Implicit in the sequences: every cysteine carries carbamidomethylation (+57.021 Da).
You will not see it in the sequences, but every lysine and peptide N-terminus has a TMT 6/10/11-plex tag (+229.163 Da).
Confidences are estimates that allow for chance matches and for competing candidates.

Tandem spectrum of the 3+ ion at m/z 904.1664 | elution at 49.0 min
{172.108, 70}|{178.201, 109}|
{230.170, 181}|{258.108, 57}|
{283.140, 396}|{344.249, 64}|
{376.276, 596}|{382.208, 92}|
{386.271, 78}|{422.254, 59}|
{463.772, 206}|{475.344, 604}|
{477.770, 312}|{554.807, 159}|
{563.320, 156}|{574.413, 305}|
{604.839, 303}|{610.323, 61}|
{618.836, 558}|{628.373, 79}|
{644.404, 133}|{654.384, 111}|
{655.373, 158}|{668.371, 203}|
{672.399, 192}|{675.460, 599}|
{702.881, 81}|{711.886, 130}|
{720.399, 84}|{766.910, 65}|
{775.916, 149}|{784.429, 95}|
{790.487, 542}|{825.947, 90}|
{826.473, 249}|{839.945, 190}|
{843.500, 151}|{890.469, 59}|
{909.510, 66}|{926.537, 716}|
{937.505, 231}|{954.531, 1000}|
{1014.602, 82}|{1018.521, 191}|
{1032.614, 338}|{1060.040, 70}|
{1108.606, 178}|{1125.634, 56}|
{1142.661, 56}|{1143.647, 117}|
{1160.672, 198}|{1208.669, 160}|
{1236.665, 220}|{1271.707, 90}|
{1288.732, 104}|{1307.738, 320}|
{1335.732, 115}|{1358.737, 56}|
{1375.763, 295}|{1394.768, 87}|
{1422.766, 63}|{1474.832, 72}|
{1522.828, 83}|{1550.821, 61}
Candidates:
- RGAGTPGQPGQVSQQELDTVVK (99%)
Molecular formula: C110[13C]8H198N32[15N]2O38
Precursor error: -1.5 ppm
Intensity explained: 87%
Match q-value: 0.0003
Protein: Protein ERGIC-53 (Lman1, Q9D0F3)
Fragment assignments: 376.276 y1, 475.344 y2, 574.413 y3, 675.460 y4, 790.487 y5, 1032.614 y7, 1160.672 y8, 1288.732 y9, 1375.763 y10, 1474.832 y11, 386.271 b1, 672.399 b5, 826.473 b7, 954.531 b8, 477.770 b8++, 1108.606 b10, 554.807 b10++, 1236.665 b11, 618.836 b11++, 1335.732 b12, 668.371 b12++, 1422.766 b13, 711.886 b13++, 1550.821 b14, 775.916 b14++, 839.945 b15++, 1018.521 b18++, 1014.602 y7-H2O, 1142.661 y8-H2O, 1143.647 y8-NH3, 1271.707 y9-NH3, 1358.737 y10-NH3, 654.384 b5-H2O, 655.373 b5-NH3, 937.505 b8-NH3, 610.323 b11-NH3++, 702.881 b13-H2O++, 766.910 b14-H2O++, 1060.040 b19-H2O++, 644.404 a5, 926.537 a8, 1208.669 a11, 1307.738 a12, 1394.768 a13, 1522.828 a14, 258.108 int. QE, 283.140 int. PGQ, 382.208 int. PGQV, 230.170 cleaved tag

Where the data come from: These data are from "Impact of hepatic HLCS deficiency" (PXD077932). The sample was sourced from Mus musculus. Enzyme: trypsin. Note that the data were acquired on Orbitrap Fusion Lumos with HCD fragmentation.